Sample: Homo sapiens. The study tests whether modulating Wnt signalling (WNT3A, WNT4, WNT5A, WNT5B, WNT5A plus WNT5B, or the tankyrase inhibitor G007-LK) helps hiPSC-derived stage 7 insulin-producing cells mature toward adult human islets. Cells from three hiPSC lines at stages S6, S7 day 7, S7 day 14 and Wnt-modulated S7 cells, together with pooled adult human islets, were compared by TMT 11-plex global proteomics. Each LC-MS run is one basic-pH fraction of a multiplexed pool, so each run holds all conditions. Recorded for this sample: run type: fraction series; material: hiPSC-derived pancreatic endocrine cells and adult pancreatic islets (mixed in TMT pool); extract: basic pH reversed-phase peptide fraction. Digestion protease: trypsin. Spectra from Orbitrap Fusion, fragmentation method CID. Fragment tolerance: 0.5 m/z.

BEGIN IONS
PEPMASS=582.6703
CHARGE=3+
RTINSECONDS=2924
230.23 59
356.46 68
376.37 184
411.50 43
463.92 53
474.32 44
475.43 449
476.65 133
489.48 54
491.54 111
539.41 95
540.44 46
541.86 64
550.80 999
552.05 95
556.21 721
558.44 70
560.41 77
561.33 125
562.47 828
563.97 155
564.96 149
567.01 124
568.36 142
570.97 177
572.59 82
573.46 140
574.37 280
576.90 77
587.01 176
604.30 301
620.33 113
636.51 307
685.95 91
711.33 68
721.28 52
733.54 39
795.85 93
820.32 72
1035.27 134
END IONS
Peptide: [+229.1629]-FQDTVSQHVVK[+229.1629] [0.99]
PTMs: a TMT 6/10/11-plex tag on the N-terminus and a TMT 6/10/11-plex tag on K11
Molecular formula: C73[13C]8H130N18[15N]2O22
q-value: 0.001
From protein: PHD finger protein 12 (PHF12, Q96QT6)
Location: 341-351
Protein's organism: Homo sapiens
Measured neutral mass: 1744.989 Da
Ions assigned: 376.37 (y1); 475.43 (y2); 574.37 (y3); 711.33 (y4); 356.46 (y4²⁺); 463.92 (y6²⁺); 563.97 (y8²⁺); 620.33 (b3); 721.28 (b4); 820.32 (b5); 587.01 (b8²⁺); 636.51 (b9²⁺); 556.21 (y3-H2O); 576.90 (precursor-H2O³⁺)